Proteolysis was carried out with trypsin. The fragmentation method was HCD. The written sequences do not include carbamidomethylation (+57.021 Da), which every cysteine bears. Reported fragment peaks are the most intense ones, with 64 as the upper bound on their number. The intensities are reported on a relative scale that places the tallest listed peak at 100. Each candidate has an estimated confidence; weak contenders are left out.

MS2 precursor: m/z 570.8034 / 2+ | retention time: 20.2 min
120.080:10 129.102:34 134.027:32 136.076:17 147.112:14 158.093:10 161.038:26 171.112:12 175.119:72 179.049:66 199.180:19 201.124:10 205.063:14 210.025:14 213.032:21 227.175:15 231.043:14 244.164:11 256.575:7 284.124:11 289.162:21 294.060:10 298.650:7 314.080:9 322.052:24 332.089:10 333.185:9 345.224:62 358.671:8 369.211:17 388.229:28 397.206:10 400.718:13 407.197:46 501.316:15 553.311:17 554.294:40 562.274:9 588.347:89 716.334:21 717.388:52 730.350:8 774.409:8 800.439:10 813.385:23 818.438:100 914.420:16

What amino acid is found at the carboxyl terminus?
Arginine [R].

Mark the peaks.
175.119 y1 +R, 333.185 y3 +GT, 716.334 y7, 358.671 y7²⁺, 813.385 y8 +P, 407.197 y8²⁺, 914.420 y9 +T, 227.175 b2 +II, 158.093 y1-NH3, 199.180 a2

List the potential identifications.
IITPPNGDGTR
Certainty: confident
Next best: none

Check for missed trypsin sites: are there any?
Missed sites: 0.